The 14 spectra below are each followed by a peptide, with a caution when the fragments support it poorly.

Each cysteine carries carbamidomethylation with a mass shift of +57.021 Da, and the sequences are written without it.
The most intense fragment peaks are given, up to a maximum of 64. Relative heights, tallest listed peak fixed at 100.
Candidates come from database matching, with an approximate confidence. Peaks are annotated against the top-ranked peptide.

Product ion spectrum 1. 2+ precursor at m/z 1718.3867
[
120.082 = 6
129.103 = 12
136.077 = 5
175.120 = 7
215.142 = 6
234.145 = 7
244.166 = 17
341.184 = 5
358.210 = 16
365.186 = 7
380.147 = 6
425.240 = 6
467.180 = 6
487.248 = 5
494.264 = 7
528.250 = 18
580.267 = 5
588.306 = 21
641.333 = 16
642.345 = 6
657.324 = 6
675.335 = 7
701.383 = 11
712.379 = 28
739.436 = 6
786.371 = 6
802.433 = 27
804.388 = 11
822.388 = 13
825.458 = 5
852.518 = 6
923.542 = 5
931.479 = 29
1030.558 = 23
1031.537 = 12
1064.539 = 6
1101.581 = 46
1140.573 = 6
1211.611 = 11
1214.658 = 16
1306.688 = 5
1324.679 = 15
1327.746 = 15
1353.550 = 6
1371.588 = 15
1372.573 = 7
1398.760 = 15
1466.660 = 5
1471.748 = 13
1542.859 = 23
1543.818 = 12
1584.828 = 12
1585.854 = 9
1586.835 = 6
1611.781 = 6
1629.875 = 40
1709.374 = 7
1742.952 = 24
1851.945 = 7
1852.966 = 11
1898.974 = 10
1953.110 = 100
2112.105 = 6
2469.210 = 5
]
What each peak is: imm(F) = 120.082; y1-H2O = 129.103; imm(Y) = 136.077; a2 = 215.142; y2 = 244.166; y3-NH3 = 341.184; y3 = 358.210; internal SYE = 380.147; b4-H2O = 425.240; internal SSYE = 467.180; y4 = 487.248; y5 = 588.306; b6-H2O = 675.335; y6 = 701.383; y7 = 802.433; b7-H2O = 804.388; b7 = 822.388; y8 = 931.479; y9 = 1030.558; y10 = 1101.581; y11 = 1214.658; y12 = 1327.746; b12-NH3 = 1353.550; b13-NH3 = 1466.660; y15 = 1542.859; y16 = 1629.875; parent-H2O²⁺ = 1709.374; y17 = 1742.952; y19 = 1953.110
Shortlist:
  ELLSSYEFNGDDIPIISGSALLAVETLTENPK	0.99
Modified residues: none; Share of listed intensity explained: 61%; Bond coverage: 16 of 31

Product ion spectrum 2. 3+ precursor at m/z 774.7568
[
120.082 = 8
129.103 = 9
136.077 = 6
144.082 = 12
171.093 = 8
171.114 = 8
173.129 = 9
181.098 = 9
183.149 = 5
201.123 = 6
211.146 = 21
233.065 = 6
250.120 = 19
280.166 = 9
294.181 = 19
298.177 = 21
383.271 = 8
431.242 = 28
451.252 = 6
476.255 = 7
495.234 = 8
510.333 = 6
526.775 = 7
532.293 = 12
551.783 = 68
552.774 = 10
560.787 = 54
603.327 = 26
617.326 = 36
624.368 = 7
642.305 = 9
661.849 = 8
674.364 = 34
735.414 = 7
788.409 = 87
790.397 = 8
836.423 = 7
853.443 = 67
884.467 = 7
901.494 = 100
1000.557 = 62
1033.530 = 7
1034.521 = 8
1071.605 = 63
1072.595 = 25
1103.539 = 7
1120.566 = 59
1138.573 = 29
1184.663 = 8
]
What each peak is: imm(F) = 120.082; y1-H2O = 129.103; internal AV = 171.114; internal SI-CO = 173.129; a2 = 183.149; internal SI = 201.123; b2 = 211.146; b3-H2O = 280.166; y2 = 294.181; b3 = 298.177; y3 = 431.242; y8²⁺ = 451.252; b5 = 510.333; y4 = 532.293; y5 = 603.327; b6 = 624.368; y6 = 674.364; y14²⁺ = 735.414; y7 = 788.409; b8-NH3 = 836.423; b8 = 853.443; y8-NH3 = 884.467; y8 = 901.494; y9 = 1000.557; b10-H2O = 1033.530; b10-NH3 = 1034.521; y10 = 1071.605; b11-H2O = 1120.566; b11 = 1138.573; y11 = 1184.663
Shortlist:
  LPSIVNNDPTSLAVLNAATHFK	0.99
Modified residues: none; Share of listed intensity explained: 70%; Bond coverage: 15 of 21

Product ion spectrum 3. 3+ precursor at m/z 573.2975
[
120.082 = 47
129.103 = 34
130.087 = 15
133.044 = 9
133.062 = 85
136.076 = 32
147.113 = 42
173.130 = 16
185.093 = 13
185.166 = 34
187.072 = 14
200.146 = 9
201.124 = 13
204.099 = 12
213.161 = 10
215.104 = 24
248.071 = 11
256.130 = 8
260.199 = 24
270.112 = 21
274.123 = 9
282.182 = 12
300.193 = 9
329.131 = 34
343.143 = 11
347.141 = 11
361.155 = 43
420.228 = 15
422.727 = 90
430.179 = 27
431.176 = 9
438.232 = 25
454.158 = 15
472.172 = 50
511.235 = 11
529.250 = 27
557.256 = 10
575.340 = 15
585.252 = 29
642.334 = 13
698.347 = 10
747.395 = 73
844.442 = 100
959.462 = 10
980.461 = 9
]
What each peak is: y1-H2O = 129.103; y1-NH3 = 130.087; imm(C(cam)) = 133.044; y1 = 147.113; y2 = 260.199; internal DPG = 270.112; internal SIV-H2O = 282.182; internal SIV = 300.193; b3-H2O = 329.131; internal SCL-H2O = 343.143; b3 = 347.141; internal SCL = 361.155; y8²⁺ = 422.727; internal DSDI = 431.176; internal PGDSD = 472.172; b5-H2O = 529.250; y5 = 575.340; internal PGDSDI = 585.252; b6-H2O = 642.334; y7 = 747.395; y8 = 844.442; y9 = 959.462
Shortlist:
  VSCLSIVDPGDSDIIK	0.90
Modified residues: only the fixed ones; Share of listed intensity explained: 60%; Bond coverage: 7 of 15

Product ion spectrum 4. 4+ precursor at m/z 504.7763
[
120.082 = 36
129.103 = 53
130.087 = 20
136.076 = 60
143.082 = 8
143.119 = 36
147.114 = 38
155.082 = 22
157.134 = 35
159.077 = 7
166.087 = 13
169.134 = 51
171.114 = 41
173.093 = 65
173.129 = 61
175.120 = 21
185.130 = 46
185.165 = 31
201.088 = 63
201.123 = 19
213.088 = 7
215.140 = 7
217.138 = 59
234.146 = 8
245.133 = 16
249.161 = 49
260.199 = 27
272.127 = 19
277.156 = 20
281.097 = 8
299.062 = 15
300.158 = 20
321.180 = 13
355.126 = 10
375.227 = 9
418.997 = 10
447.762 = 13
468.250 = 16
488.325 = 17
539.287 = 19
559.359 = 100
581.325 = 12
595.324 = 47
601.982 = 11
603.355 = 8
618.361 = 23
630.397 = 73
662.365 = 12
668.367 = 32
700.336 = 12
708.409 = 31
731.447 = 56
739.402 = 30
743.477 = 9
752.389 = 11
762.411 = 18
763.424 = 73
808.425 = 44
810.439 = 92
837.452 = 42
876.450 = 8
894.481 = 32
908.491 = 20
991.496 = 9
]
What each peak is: y1-H2O = 129.103; y1-NH3 = 130.087; y1 = 147.114; a2 = 185.165; y2 = 260.199; y15³⁺ = 601.982; b8-H2O = 894.481; y8 = 991.496
Shortlist:
  LVAEKEELLSEKEEEIK	0.90
Modified residues: none; Share of listed intensity explained: 12%; Bond coverage: 4 of 16

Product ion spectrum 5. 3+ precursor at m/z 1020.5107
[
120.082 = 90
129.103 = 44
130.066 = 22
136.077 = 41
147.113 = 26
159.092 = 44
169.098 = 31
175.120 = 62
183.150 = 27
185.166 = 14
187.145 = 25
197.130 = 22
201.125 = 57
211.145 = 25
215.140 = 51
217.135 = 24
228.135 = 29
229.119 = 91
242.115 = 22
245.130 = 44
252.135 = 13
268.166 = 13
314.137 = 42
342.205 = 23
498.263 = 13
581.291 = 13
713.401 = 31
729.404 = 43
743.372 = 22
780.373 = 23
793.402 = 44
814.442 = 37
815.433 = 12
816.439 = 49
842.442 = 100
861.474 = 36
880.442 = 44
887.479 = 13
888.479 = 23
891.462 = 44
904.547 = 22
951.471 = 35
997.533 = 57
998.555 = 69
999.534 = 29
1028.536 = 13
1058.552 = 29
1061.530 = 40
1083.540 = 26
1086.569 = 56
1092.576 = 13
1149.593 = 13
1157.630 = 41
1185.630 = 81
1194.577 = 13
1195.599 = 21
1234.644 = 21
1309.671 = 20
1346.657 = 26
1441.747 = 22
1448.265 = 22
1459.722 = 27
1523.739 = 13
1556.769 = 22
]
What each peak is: imm(F) = 120.082; imm(W) = 159.092; y1 = 175.120; a2 = 201.125; internal LGG = 228.135; b2 = 229.119; internal PLG = 268.166; b3 = 342.205; y7-CH4SO = 729.404; y7 = 793.402; b14-H2O²⁺ = 816.439; y8 = 880.442; y9-CH4SO = 887.479; y9 = 951.471; y11 = 1194.577; y13-CH4SO = 1346.657; y14 = 1523.739
Shortlist:
  VELTAIDLQWMHVLSEGWASPLGGFM[Oxidation]R	0.90
Modified residues: oxidation on M26; Share of listed intensity explained: 32%; Bond coverage: 8 of 26

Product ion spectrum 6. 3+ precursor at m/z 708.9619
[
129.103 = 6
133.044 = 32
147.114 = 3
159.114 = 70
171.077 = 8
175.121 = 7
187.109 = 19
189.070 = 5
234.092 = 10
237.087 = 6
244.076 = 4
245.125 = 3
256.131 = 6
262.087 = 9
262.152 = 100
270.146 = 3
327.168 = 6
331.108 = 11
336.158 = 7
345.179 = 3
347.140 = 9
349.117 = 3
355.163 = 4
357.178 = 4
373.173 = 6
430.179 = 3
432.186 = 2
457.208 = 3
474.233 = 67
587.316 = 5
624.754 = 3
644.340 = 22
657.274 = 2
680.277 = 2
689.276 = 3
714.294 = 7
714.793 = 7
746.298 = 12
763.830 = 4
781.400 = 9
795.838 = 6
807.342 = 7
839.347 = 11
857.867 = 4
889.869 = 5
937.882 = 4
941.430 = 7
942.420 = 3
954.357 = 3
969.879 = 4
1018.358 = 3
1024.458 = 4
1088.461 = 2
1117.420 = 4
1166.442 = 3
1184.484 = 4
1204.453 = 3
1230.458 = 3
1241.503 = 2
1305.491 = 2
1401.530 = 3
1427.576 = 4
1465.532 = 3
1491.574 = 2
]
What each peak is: imm(C(cam)) = 133.044; a2 = 159.114; y1 = 175.121; b2 = 187.109; internal CT-CO = 234.092; internal CT-H2O = 244.076; y2-NH3 = 245.125; internal CT = 262.087; y2 = 262.152; internal CTS-H2O = 331.108; b3 = 347.140; internal CTS = 349.117; b4-H2O = 430.179; y4-NH3 = 457.208; y4 = 474.233; y5 = 587.316; y10²⁺ = 624.754; y6 = 644.340; y11-CH4SO²⁺ = 657.274; y11-H2O²⁺ = 680.277; y11²⁺ = 689.276; y12-CH4SO²⁺ = 714.294; y12-CH4SO²⁺+i = 714.793; y12²⁺ = 746.298; y13-CH4SO²⁺ = 763.830; y7 = 781.400; y13²⁺ = 795.838; y14-CH4SO²⁺ = 807.342; y14²⁺ = 839.347; y15-CH4SO²⁺ = 857.867; y15²⁺ = 889.869; y16-CH4SO²⁺ = 937.882; y8 = 941.430; y16²⁺ = 969.879; y9 = 1088.461; b10-H2O = 1166.442; y12 = 1491.574
Shortlist:
  SVCTSVNECM[Oxidation]CHGIPDSR	0.99
Modified residues: oxidation on M10; Share of listed intensity explained: 81%; Bond coverage: 15 of 17

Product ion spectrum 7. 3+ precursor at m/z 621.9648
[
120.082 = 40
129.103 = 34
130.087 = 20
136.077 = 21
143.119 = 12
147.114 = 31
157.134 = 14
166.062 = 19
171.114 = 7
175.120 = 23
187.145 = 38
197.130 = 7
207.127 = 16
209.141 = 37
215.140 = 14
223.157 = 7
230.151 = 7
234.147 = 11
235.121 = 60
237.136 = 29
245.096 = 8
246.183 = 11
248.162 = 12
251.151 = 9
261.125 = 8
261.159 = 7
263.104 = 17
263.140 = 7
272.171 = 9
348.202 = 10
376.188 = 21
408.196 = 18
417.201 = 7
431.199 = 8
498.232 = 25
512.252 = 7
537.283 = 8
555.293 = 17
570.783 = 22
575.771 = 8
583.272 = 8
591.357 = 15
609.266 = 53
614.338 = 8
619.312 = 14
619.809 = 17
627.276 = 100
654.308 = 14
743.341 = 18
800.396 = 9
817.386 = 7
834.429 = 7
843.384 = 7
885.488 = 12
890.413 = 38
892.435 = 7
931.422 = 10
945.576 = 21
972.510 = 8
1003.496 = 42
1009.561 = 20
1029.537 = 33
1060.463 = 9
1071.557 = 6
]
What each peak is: imm(F) = 120.082; y1-H2O = 129.103; y1-NH3 = 130.087; y1 = 147.114; y2-H2O = 230.151; y2 = 248.162; b7²⁺ = 431.199; internal PERD = 498.232; b4 = 512.252; y9²⁺ = 570.783; b5-H2O = 609.266; y10²⁺ = 619.312; y10²⁺+i = 619.809; b5 = 627.276; y6 = 743.341; b7-H2O = 843.384; y7 = 890.413; y8 = 1003.496
Shortlist:
  EPERDPHLFSCTFTK	0.99
Modified residues: only the fixed ones; Share of listed intensity explained: 42%; Bond coverage: 8 of 14

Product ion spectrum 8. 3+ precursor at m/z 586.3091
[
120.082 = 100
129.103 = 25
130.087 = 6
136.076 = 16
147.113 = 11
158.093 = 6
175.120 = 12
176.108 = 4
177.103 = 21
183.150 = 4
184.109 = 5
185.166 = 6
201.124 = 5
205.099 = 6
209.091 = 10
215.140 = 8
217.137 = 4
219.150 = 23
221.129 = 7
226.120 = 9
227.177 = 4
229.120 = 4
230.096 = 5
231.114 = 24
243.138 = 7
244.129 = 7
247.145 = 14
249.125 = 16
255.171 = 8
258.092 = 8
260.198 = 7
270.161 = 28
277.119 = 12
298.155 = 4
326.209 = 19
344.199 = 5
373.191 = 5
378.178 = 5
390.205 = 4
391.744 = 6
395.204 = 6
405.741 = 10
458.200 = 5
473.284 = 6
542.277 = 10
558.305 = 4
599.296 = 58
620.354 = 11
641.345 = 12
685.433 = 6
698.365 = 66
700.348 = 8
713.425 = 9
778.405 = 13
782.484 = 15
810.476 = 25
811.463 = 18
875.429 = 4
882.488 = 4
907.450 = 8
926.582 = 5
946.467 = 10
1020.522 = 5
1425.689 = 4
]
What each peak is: imm(F) = 120.082; imm(Y) = 136.076; y1-NH3 = 158.093; y1 = 175.120; internal GF-CO = 177.103; internal GF = 205.099; a2 = 219.150; b2 = 247.145; y3-NH3 = 378.178; y3 = 395.204; y4 = 542.277; y5 = 599.296; y6 = 698.365; b8 = 875.429; y8 = 882.488; b9 = 946.467
Shortlist:
  FVLESQGNAIVGFYGR	0.99
Modified residues: none; Share of listed intensity explained: 45%; Bond coverage: 8 of 15

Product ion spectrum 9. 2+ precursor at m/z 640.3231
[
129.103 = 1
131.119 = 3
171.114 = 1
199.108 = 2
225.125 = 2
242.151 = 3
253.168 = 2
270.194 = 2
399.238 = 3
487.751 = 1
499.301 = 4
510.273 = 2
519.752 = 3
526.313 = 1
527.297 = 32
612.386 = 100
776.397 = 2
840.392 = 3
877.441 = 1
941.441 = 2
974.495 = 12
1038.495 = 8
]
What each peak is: b2-NH3 = 225.125; b2 = 242.151; y10-CH4SO²⁺ = 487.751; y10²⁺ = 519.752; y8-CH4SO = 776.397; y8 = 840.392; y9-CH4SO = 877.441; y9 = 941.441; y10-CH4SO = 974.495; y10 = 1038.495
Shortlist:
  IQPTSSAM[Oxidation]VSSR	0.90
Modified residues: oxidation on M8; Share of listed intensity explained: 19%; Bond coverage: 3 of 11

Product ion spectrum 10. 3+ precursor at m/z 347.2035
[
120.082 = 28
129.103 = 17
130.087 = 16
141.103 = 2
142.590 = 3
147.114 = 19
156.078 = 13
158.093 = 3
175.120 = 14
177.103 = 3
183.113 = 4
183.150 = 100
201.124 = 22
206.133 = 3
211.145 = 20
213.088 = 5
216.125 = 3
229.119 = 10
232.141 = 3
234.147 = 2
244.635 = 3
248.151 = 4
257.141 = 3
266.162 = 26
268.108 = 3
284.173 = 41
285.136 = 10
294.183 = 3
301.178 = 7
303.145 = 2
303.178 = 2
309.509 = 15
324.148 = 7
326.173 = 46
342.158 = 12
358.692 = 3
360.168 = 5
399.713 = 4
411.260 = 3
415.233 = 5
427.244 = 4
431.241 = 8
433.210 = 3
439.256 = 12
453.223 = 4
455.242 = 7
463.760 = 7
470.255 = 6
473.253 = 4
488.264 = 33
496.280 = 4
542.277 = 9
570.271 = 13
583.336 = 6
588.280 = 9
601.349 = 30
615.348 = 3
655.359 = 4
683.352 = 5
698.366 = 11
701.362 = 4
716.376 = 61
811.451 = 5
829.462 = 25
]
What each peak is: imm(F) = 120.082; y1-H2O = 129.103; y1-NH3 = 130.087; y2²⁺ = 142.590; y1 = 147.114; a2 = 183.150; internal ID-CO = 201.124; b2 = 211.145; y3²⁺ = 216.125; internal ID = 229.119; y4²⁺ = 244.635; internal FH-CO = 257.141; y2-H2O = 266.162; y2 = 284.173; internal FH = 285.136; y5²⁺ = 301.178; y8³⁺ = 309.509; internal PID = 326.173; internal GFH = 342.158; y6²⁺ = 358.692; a4 = 411.260; y7²⁺ = 415.233; y3 = 431.241; internal DLGF = 433.210; b4 = 439.256; internal LGFH = 455.242; y8²⁺ = 463.760; y4-H2O = 470.255; y4 = 488.264; internal PIDLG = 496.280; y5 = 601.349; y6-H2O = 698.366; y6 = 716.376; y7-H2O = 811.451; y7 = 829.462
Shortlist:
  LPIDLGFHK	0.99
Modified residues: none; Share of listed intensity explained: 81%; Bond coverage: 8 of 8

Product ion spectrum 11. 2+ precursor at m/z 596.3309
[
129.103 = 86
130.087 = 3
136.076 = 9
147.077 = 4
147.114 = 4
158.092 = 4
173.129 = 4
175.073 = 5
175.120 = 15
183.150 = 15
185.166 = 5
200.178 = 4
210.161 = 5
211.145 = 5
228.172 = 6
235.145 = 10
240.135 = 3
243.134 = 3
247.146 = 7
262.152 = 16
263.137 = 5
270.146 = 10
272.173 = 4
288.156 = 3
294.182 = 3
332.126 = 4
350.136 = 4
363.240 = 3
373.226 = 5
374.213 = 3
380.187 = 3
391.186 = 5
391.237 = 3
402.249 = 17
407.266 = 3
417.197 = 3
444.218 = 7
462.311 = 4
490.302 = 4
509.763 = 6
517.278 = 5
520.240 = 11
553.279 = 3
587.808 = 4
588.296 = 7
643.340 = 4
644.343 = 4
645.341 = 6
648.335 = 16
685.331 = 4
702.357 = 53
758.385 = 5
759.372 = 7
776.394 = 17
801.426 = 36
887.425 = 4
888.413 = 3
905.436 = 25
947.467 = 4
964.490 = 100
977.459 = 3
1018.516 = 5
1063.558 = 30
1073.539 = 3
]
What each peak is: imm(Y) = 136.076; y1-NH3 = 158.092; y1 = 175.120; a2 = 200.178; b2-H2O = 210.161; b2-NH3 = 211.145; b2 = 228.172; a3 = 363.240; b3-H2O = 373.226; b3-NH3 = 374.213; b3 = 391.237; y3 = 402.249; a4 = 462.311; b4 = 490.302; y4 = 517.278; y5 = 645.341; y6-NH3 = 685.331; y6 = 702.357; y7 = 801.426; y8-NH3 = 947.467; y8 = 964.490; y9 = 1063.558
Shortlist:
  KVYVGQDLNR	0.70
  KVYVGQDINR	0.25
Mass alone cannot separate the I and L versions.

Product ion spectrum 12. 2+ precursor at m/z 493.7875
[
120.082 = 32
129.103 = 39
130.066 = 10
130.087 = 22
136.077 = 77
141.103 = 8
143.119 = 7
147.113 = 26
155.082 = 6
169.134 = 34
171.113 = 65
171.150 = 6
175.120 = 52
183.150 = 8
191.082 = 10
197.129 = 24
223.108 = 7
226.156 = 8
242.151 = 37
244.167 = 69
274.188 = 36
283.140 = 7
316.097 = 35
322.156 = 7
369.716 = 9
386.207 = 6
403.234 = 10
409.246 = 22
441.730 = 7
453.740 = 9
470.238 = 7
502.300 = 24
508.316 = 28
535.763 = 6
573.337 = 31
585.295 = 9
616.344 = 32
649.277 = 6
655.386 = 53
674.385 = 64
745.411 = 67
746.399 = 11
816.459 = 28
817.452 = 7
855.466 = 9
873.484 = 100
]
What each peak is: a2 = 143.119; b2 = 171.113; y1 = 175.120; b3 = 242.151; y2 = 274.188; y3-NH3 = 386.207; y3 = 403.234; y4 = 502.300; y5 = 573.337; y6 = 674.385; y8 = 816.459; y9-H2O = 855.466; y9 = 873.484
Shortlist:
  IGAATAVEVR	0.99
Modified residues: none; Share of listed intensity explained: 40%; Bond coverage: 9 of 9

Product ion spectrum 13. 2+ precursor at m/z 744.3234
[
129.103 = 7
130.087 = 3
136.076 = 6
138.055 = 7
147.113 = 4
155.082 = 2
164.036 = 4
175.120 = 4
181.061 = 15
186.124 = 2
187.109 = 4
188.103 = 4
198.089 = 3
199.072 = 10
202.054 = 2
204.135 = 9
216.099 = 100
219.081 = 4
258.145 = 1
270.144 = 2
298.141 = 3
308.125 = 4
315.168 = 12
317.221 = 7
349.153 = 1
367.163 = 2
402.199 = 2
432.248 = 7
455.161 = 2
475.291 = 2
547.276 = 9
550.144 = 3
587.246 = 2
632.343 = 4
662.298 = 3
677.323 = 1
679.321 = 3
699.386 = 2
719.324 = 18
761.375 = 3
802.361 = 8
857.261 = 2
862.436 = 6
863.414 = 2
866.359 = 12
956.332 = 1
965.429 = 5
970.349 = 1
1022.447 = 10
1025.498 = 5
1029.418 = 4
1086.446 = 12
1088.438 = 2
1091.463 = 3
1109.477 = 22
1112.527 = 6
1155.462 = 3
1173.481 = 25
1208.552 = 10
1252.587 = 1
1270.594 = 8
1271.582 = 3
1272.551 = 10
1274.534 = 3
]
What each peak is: y1-H2O = 129.103; y1-NH3 = 130.087; imm(Y) = 136.076; y1 = 147.113; y2-H2O = 186.124; y2-NH3 = 187.109; a2 = 188.103; b2-H2O = 198.089; b2-NH3 = 199.072; y2 = 204.135; b2 = 216.099; b3-NH3 = 298.141; internal SGY = 308.125; b3 = 315.168; y3 = 317.221; b4 = 402.199; y4 = 432.248; internal SGYM[Oxidation] = 455.161; y5 = 547.276; y11²⁺ = 587.246; y6 = 662.298; y7 = 719.324; y8-CH4SO = 802.361; y8 = 866.359; y9-CH4SO = 965.429; y10-CH4SO = 1022.447; y9 = 1029.418; y10 = 1086.446; y11-CH4SO = 1109.477; y11-H2O = 1155.462; y11 = 1173.481; y12-CH4SO = 1208.552; y12 = 1272.551
Shortlist:
  SQVSGYM[Oxidation]GDDDLGK	0.99
Modified residues: oxidation on M7; Share of listed intensity explained: 76%; Bond coverage: 12 of 13

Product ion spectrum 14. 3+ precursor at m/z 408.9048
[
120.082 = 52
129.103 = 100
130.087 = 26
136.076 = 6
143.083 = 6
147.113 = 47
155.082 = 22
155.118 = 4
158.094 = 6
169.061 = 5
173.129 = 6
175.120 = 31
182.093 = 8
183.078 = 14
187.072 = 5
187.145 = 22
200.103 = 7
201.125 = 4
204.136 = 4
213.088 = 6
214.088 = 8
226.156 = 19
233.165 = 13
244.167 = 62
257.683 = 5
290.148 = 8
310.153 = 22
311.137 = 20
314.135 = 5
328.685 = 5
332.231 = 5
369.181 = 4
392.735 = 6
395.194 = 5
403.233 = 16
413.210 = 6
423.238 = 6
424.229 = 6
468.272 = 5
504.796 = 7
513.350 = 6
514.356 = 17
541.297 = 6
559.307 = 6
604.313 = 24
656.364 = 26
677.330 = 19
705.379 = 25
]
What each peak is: y1-H2O = 129.103; y1-NH3 = 130.087; y1 = 147.113; b2-H2O = 182.093; b2-NH3 = 183.078; b2 = 200.103; y2-H2O = 226.156; y2 = 244.167; b3-H2O = 310.153; b3-NH3 = 311.137; internal PDT = 314.135; y6²⁺ = 328.685; y7²⁺ = 392.735; parent-NH3³⁺ = 403.233; b4-H2O = 423.238; y9-NH3²⁺ = 504.796; y5-H2O = 541.297; y5 = 559.307; y6 = 656.364
Shortlist:
  QAQLKPDTVPK	0.99
Modified residues: none; Share of listed intensity explained: 55%; Bond coverage: 6 of 10

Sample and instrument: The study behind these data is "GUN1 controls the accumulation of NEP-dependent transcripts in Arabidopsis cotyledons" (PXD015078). The sample is from Arabidopsis thaliana. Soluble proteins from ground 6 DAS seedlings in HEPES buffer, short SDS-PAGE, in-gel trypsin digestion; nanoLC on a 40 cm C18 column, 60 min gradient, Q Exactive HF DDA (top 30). Enzymatic digestion was performed using trypsin.